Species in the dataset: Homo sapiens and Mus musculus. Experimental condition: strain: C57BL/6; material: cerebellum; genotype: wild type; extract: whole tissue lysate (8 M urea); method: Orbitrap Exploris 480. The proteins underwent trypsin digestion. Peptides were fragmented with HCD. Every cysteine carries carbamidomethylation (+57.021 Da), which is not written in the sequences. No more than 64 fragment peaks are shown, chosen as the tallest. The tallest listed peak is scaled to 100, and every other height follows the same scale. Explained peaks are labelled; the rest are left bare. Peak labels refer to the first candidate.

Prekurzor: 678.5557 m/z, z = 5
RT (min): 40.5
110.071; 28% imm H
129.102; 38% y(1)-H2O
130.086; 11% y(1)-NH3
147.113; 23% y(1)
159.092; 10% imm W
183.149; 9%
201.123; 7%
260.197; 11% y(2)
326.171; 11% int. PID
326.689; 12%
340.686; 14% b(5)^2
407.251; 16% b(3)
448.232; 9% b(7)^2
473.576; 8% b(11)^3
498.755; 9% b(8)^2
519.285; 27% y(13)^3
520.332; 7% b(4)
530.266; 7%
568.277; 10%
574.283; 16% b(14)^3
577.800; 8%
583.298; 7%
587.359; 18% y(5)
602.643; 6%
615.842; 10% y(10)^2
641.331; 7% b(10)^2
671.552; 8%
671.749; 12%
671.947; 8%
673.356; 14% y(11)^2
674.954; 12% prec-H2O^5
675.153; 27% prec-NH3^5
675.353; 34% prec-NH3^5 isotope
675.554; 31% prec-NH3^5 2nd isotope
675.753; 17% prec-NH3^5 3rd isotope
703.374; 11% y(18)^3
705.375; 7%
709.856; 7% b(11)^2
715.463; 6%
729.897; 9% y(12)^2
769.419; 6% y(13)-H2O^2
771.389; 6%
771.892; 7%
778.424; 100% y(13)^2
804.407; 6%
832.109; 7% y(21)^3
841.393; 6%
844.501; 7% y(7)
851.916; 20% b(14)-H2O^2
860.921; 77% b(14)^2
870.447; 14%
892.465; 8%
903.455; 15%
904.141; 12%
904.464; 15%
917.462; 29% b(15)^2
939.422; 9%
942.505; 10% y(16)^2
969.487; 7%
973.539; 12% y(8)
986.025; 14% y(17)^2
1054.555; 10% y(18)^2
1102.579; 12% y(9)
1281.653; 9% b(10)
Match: LRHLCTNTWVHSTNIPIDKEEEKPVMLK (prob. 0.99)
PTMs: only the fixed ones; Error: -0.3 ppm; Backbone bonds with an ion: 19 of 27; Observed mass: 3387.742 Da; Residues whose order the peaks leave open: L1-H3, T6-N7, W9-V10, T13-N14, E22-K23, P24-M26